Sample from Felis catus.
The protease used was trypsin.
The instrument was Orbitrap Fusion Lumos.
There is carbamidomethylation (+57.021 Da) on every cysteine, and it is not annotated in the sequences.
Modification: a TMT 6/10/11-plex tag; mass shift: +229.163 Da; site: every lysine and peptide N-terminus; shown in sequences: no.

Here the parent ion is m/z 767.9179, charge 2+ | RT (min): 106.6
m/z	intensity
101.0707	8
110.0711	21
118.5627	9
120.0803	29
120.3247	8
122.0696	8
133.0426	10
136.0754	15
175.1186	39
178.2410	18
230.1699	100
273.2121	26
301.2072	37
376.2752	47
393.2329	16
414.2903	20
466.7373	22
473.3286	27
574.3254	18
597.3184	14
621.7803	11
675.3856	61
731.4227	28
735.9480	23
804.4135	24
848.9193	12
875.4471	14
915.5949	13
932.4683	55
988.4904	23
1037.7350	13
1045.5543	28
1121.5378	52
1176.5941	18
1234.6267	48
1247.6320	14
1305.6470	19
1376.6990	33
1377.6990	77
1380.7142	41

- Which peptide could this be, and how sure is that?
  1. AICTEAGLMALR - very high, 99%

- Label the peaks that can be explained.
  133.0426	imm(C(cam))
175.1186	y1
230.1699	intact tag
273.2121	a1
301.2072	b1
414.2903	b2
574.3254	b3
731.4227	y7
804.4135	b5
875.4471	b6
932.4683	b7
1045.5543	b8
1121.5378	y10
1176.5941	b9
1234.6267	y11
1247.6320	b10

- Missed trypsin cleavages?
  Missed cleavages: none.

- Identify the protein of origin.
  AAA+ ATPase domain-containing protein (PSMC1, A0ABI7X944), residues 407 to 418.